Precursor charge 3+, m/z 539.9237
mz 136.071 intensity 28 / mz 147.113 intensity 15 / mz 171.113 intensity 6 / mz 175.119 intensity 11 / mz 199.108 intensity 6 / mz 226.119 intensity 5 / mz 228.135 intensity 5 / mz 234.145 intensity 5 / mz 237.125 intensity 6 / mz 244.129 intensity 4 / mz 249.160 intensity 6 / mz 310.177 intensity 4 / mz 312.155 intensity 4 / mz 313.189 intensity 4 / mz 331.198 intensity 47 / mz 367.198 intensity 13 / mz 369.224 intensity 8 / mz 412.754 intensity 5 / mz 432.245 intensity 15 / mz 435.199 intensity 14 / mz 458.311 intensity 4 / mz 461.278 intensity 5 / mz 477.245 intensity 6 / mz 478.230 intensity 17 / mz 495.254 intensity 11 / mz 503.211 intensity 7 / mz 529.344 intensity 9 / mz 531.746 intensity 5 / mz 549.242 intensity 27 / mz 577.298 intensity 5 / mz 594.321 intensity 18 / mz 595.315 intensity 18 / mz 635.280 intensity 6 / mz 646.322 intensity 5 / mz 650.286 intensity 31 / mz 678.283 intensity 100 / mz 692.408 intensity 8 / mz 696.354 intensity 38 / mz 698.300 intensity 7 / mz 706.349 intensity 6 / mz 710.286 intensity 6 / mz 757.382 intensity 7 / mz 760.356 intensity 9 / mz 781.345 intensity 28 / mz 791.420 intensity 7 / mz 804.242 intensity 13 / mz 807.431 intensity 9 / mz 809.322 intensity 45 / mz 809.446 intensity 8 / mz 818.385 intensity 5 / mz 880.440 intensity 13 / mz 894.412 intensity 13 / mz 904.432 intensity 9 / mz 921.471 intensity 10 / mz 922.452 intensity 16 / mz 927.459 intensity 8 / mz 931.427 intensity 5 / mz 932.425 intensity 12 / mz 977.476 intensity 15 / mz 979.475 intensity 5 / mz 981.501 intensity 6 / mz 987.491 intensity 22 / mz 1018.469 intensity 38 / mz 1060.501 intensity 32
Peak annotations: y1 +K 147.113; y2 +S 234.145; y3 +P 331.198; y4 +T 432.245; y5 +Y 595.315; y6 +T 696.354; y7 +L 809.446; b3 +RYD 435.199; b4 +N 549.242; b5 +E 678.283; b6 +M 809.322; y3-H2O 313.189; y5-H2O 577.298; y7-H2O 791.420; b10-H2O++ 635.280; a5 650.286; int(TP-CO) 171.113; int(TP) 199.108
Proposed peptide: RYDNEMLTYTPSK
Posterior probability: 99%
Could also be: n/a
Modifications: none
Formula: C70H108N18O24S
Theoretical neutral mass: 1616.7505 Da
Bond coverage: 10 of 12
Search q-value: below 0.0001
Order not fixed by the main ion series: R1-D3

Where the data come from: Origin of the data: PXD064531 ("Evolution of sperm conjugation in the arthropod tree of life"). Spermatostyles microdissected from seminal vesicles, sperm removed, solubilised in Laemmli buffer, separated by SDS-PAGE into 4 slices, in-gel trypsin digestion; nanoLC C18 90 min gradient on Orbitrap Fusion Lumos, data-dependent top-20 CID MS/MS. Conditions of this sample: organism: Cuerna striata; material: spermatostyles (pooled from several males); extract: SDS-PAGE gel slice, in-gel tryptic digest; fraction: gel slice 4. The proteins underwent trypsin digestion. Instrument | Orbitrap Fusion Lumos.